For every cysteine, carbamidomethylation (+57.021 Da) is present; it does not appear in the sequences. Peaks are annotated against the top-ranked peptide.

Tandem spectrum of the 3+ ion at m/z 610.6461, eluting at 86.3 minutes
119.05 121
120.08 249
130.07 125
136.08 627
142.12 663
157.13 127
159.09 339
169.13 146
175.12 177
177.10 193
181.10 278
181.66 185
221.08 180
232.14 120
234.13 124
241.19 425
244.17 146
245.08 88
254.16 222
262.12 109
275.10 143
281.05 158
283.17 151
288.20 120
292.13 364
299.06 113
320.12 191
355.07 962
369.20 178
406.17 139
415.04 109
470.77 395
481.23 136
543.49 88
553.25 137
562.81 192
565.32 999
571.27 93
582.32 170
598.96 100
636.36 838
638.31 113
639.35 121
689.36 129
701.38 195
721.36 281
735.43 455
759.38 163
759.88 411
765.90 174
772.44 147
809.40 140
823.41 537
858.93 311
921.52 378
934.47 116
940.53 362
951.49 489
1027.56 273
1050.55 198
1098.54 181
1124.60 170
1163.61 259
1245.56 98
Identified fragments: 157.13 (a(2)), 175.12 (y(1)), 701.38 (y(12)++), 765.90 (y(13)++), 823.41 (y(14)++), 858.93 (y(15)++), 1027.56 (y(9)-NH3)
First choice: LADELEDEALLDATRR [strong, 90%]
PTMs: none
Molecular formula: C76H128N22O30
Intensity explained: 11%
Bonds covered: 5 of 15
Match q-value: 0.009
Species: Mycobacterium tuberculosis
Order taken from the database: L5-R15
Another precursor seems to contribute: YQNFIGGQWVAPVHGR (3+, m/z 610.31): 232.14 (y(2)), 292.13 (b(2)), 369.20 (y(3)), 553.25 (b(4)), 565.32 (y(5)), 636.36 (y(6)), 735.43 (y(7)), 921.52 (y(8))

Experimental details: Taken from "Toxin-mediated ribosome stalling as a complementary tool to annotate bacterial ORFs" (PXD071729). Sample origin: Mycobacterium tuberculosis H37Rv. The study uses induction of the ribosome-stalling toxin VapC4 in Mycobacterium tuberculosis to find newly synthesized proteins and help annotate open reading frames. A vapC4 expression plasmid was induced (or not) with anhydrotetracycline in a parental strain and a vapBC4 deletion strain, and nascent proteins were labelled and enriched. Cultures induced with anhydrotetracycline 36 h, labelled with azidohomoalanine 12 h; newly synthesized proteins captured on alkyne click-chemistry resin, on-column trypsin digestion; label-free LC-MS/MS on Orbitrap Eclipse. Digestion of the proteins employed trypsin. These spectra were measured on Orbitrap Eclipse.